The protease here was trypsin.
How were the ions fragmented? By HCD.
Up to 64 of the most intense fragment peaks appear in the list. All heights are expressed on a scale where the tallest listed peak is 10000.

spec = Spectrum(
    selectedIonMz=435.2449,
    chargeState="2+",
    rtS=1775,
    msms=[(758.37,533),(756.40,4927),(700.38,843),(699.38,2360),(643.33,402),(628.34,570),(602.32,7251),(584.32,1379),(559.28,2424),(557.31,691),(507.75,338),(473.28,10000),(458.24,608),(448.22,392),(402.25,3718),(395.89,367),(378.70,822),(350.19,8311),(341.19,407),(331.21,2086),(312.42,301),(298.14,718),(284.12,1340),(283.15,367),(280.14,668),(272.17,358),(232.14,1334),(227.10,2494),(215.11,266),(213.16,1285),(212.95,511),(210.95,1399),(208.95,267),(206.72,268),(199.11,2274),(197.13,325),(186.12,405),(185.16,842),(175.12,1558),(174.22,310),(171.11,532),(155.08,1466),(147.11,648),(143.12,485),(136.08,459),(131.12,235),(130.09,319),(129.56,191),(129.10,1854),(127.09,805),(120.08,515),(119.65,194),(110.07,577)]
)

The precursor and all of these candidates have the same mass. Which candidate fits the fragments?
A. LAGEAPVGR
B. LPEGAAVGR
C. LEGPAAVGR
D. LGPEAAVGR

LGPEAAVGR (D). How many b and y ions does each candidate match? 6 for A, 7 for B, 7 for C and 11 for D.

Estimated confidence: high
Ion assignments:
- 473.28: y5
- 350.19: y7 2+
- 602.32: y6
- 756.40: y8
- 402.25: y4
- 227.10: int. PE
- 699.38: y7
- 199.11: int. PE-CO
- 331.21: y3
- 175.12: y1
- 155.08: int. GP
- 584.32: y6-H2O
- 284.12: int. GPE
- 232.14: y2
- 378.70: y8 2+
- 127.09: int. GP-CO
- 298.14: int. PEA
- 171.11: b2
- 143.12: a2
- 341.19: y7-H2O 2+
- 215.11: y2-NH3